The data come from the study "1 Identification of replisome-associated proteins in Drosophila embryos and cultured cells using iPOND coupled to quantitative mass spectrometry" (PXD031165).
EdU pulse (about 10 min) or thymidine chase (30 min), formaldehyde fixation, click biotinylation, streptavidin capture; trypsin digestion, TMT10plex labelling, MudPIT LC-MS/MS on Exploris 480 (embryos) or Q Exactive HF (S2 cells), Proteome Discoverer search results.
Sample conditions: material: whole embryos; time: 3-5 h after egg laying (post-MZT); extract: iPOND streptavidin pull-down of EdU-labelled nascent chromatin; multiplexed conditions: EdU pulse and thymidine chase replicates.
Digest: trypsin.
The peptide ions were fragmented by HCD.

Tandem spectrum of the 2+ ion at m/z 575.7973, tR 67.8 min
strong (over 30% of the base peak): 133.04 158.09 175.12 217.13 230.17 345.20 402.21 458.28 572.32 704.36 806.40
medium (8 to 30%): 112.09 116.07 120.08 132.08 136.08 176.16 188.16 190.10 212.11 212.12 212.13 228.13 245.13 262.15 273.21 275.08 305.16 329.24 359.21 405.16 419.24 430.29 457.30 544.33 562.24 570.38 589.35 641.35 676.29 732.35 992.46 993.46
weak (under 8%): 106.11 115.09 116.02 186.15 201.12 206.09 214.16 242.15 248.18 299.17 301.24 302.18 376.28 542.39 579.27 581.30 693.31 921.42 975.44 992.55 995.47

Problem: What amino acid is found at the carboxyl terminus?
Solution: The residue is arginine (R).

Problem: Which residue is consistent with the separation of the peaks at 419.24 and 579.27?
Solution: It works out to 160.03, which fits cysteine (C) with carbamidomethylation (residue mass 160.03).

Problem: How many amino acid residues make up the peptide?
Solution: 7 amino acid residues.

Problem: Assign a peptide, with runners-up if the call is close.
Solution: (+229.16)-DLNC(+57.02)PFR [secure]

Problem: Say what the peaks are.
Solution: immonium R-NH3 (112.09), immonium F (120.08), immonium C(cam) (133.04), y1-NH3 (158.09), y1 (175.12), internal-PF-CO (217.13), internal-LN (228.13), cleaved tag (230.17), internal-PF (245.13), internal-NC(+57.02) (275.08), y2-NH3 (305.16), b1 (345.20), y3-NH3 (402.21), internal-C(+57.02)PF (405.16), y3 (419.24), a2 (430.29), b2 (458.28), a3 (544.33), y4-NH3 (562.24), b3 (572.32), y4 (579.27), y5-NH3 (676.29), y5 (693.31), a4 (704.36), b4 (732.35), y6 (806.40)

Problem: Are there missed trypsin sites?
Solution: Missed sites: 0.

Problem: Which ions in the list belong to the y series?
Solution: y1, y3, y4, y5 and y6.